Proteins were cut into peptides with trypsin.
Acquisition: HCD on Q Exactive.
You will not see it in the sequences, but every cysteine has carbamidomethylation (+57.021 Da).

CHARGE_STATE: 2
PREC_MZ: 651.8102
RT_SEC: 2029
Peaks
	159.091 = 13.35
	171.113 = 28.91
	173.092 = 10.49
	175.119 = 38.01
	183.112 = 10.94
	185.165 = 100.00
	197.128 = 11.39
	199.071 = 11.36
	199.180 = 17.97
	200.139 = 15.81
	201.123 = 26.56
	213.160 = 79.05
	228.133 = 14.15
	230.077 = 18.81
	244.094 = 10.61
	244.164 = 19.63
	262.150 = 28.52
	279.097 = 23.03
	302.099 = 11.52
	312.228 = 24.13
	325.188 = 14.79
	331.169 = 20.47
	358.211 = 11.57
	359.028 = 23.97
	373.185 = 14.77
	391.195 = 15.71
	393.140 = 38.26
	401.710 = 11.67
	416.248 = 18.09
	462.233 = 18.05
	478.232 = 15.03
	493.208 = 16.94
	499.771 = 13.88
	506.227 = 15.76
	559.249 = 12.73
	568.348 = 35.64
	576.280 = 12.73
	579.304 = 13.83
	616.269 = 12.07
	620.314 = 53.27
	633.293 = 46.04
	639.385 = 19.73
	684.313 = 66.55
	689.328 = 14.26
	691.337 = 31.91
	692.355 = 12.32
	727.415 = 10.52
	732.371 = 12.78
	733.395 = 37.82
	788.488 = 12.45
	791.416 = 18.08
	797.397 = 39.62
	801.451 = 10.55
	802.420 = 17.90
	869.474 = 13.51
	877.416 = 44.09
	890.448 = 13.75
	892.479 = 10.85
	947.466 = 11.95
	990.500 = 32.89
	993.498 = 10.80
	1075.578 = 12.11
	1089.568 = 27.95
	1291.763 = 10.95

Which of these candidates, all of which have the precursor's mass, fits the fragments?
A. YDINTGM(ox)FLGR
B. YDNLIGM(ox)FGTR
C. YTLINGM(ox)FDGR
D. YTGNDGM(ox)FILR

The peptide is YDNLIGM(ox)FGTR (B). Match counts for b and y ions: 4 for A, 6 for B, 1 for C and 1 for D.

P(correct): 99%
Annotation:
175.119: y1
279.097: b2
393.140: b3
478.232: a4
506.227: b4
620.314: y6-CH4SO
684.313: y6
733.395: y7-CH4SO
797.397: y7
892.479: y8-H2O
Likely interfering peptide: VAPEEHPVLLTEAPLNPK (3+, m/z 652.03): b2 171.113, y2 244.164, y3 358.211, y5 568.348, y6 639.385, y8 869.474, y12 1291.763